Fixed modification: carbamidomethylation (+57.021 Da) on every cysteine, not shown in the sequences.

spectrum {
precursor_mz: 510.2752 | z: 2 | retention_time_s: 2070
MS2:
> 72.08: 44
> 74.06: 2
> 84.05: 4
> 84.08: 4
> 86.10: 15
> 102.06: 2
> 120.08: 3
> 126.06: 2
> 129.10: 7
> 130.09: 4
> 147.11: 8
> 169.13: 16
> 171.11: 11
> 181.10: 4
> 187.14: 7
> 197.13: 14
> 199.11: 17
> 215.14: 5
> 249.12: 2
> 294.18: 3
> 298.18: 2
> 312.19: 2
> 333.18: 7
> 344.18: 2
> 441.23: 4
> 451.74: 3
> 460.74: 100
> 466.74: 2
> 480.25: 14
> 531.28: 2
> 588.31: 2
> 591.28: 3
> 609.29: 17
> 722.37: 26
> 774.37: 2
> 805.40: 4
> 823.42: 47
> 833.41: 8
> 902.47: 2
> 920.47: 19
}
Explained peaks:
72.08: immonium V
74.06: immonium T
84.05: immonium E-18
84.08: immonium K-17
86.10: immonium L/I
102.06: immonium E
120.08: immonium F
129.10: y1-18
130.09: y1-17
147.11: y1
169.13: a2
171.11: internal-PT-28
181.10: internal-PT-18
187.14: internal-TI-28
197.13: b2
199.11: internal-PT
215.14: internal-TI
294.18: internal-PTI-18
298.18: b3
312.19: internal-PTI
333.18: y3
344.18: internal-TIE
441.23: internal-PTIE
451.74: y8-18(2+)
460.74: y8(2+)
480.25: y4
588.31: internal-PTIEF
591.28: y5-18
609.29: y5
722.37: y6
805.40: y7-18
823.42: y7
902.47: y8-18
920.47: y8
Match: VPTIEFGEK
Certainty: 99%
Other contenders: none
Mods: none; Calculated mass: 1018.5335 Da; Mass error: +2.3 ppm; Share of listed intensity explained: 96%; Protein: Heat shock protein HslJ (hslJ, A0A6L9JQ13); Precursor neutral mass: 1018.536 Da

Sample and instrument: This one is from Photorhabdus laumondii. Digest: trypsin. MS/MS acquired on Q Exactive.